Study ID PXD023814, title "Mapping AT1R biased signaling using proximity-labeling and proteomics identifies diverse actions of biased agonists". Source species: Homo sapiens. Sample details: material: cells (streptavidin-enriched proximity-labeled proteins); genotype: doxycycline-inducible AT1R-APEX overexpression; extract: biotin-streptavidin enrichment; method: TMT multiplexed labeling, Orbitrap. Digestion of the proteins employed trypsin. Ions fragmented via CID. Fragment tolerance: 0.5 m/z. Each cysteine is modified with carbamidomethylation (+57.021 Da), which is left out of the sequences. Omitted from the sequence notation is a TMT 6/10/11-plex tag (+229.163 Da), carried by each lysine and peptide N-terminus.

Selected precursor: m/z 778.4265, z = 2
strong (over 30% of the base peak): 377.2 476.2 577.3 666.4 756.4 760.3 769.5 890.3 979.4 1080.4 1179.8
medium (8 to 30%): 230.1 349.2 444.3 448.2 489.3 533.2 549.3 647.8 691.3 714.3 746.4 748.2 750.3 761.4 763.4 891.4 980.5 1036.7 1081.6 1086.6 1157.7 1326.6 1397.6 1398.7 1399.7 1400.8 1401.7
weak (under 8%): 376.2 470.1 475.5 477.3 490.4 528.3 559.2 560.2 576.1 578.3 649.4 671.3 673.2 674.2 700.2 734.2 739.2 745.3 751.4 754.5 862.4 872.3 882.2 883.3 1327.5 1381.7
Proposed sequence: FVTPSEPVAHSR (almost certain)
Modified residues: only the fixed ones
Chemical formula: C67[13C]4H111N18[15N]O20
Intensity explained: 66%
Bonds covered: 9 of 11
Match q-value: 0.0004
Protein: Insulin receptor substrate 4 (IRS4, O14654)
Location: 399-410
Taxon: Homo sapiens
Neutral mass: 1554.838 Da
Order not fixed by the main ion series: S5-E6, P7-V8
Peak annotations: 979.4 is y9 | 666.4 is y6 | 577.3 is b3 | 769.5 is prec-H2O 2+ | 1080.4 is y10 | 1179.8 is y11 | 377.2 is b1 | 890.3 is b6 | 476.2 is b2 | 980.5 is y9 13C | 691.3 is b11 2+ | 1157.7 is b9 | 349.2 is a1 | 448.2 is a2 | 891.4 is b6 13C | 1081.6 is y10 13C | 549.3 is a3 | 647.8 is b10 2+ | 1086.6 is b8 | 882.2 is y8 | 578.3 is b3 13C | 477.3 is b2 13C | 862.4 is a6 | 649.4 is y6-NH3 | 559.2 is b3-H2O | 470.1 is y4 | 1381.7 is b11 | 674.2 is b4 | 872.3 is b6-H2O